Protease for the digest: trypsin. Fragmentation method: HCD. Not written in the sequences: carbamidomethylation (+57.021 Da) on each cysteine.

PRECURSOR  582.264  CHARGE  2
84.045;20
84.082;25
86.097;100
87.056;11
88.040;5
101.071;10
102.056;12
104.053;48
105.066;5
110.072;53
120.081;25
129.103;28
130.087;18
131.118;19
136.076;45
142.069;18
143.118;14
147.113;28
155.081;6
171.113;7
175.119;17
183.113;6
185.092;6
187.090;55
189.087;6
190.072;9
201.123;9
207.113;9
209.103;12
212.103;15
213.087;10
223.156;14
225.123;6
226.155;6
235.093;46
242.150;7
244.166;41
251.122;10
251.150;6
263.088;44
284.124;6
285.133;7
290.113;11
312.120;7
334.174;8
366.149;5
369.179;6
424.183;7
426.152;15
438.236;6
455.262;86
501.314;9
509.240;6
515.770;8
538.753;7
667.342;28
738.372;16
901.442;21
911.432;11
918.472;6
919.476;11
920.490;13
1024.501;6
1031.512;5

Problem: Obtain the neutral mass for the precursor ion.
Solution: The m/z less the proton mass (1.00728), all multiplied by 2, is 1162.513 Da.

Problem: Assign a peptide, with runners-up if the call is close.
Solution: MMYAPDPNPK (prob. 99%)

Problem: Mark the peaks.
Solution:
84.082  immonium K-NH3
87.056  immonium N
88.040  immonium D
104.053  immonium M
129.103  y1-H2O
130.087  y1-NH3
136.076  immonium Y
147.113  y1
226.155  y2-H2O
235.093  a2
244.166  y2
263.088  b2
284.124  int APD
334.174  y6++
366.149  int MYA
424.183  int PDPN
426.152  b3
438.236  y4-NH3
455.262  y4
667.342  y6
738.372  y7
901.442  y8

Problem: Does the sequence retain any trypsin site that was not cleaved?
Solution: No missed cleavages.

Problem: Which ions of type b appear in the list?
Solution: b2 and b3.